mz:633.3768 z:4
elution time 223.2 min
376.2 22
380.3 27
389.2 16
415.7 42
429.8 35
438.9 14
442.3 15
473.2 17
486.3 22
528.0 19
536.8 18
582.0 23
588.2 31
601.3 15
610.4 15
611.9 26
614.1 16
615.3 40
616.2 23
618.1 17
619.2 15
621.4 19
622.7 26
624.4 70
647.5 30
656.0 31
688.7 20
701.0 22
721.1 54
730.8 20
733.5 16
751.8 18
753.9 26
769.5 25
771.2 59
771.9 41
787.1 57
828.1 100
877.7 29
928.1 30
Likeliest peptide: [TMT6plex]-LVPHTVLTFMFLEQLRK[TMT6plex]
Probability correct: 99%
Formula: C114[13C]8H198N26[15N]2O27S | Share of listed intensity explained: 34% | Bond coverage: 9 of 16 | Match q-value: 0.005 | Neutral mass: 2529.478 Da | Order taken from the database: L1-V2, P3-H4, F11-R16
Matched peaks:
376.2: y1
582.0: y7^2
647.5: y8^2
721.1: y9^2
771.2: y10^2
828.1: y11^2
877.7: y12^2
928.1: y13^2
442.3: b2
389.2: b5^2
438.9: b6^2

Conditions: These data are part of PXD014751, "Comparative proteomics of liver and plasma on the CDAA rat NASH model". Derived from Rattus norvegicus. Recorded for this sample: strain: Han Wistar (RjHan:WI); time: 12 weeks on diet; diet: CDAA and CSAA animals mixed in one TMT plex. Digestion protease: trypsin. Instrument: Orbitrap Fusion Lumos; fragmentation: CID. Fragment m/z values are accurate only to about 0.5.